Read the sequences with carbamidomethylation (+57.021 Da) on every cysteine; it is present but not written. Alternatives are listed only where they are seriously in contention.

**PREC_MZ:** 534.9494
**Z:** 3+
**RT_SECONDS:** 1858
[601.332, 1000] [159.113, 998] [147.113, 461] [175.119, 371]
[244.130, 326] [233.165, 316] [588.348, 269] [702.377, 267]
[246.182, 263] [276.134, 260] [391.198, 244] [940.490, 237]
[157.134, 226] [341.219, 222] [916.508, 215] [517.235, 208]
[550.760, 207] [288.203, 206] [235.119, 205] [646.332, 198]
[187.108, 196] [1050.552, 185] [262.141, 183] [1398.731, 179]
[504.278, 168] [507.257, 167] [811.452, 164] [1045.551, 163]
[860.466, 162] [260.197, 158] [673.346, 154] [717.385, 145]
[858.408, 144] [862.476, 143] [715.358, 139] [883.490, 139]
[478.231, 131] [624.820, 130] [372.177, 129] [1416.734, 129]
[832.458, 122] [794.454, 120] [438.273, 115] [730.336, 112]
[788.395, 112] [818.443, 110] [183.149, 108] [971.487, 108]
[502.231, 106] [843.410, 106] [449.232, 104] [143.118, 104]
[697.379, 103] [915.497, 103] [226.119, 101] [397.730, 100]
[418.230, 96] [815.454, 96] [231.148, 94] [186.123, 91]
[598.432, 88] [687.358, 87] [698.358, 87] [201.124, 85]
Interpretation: SVEGGKETLTPSELR
ID confidence: 99%
Modifications: none; Protein: Protein S100-A14 (S100A14, Q9HCY8); Position in protein: 33-47; Protein's organism: Homo sapiens; Peptide ends: one end was not made by the enzyme
Marked peaks: a2 (159.11), y1 (175.12), b2 (187.11), y4-NH3++ (244.13), y2 (288.20), y4 (504.28), y5 (601.33), y6 (702.38), y7 (815.45), y8 (916.51), y9 (1045.55), y13-H2O (1398.73), y13 (1416.73)

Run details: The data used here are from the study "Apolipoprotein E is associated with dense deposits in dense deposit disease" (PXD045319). This one is from Homo sapiens. Digestion of the proteins employed trypsin.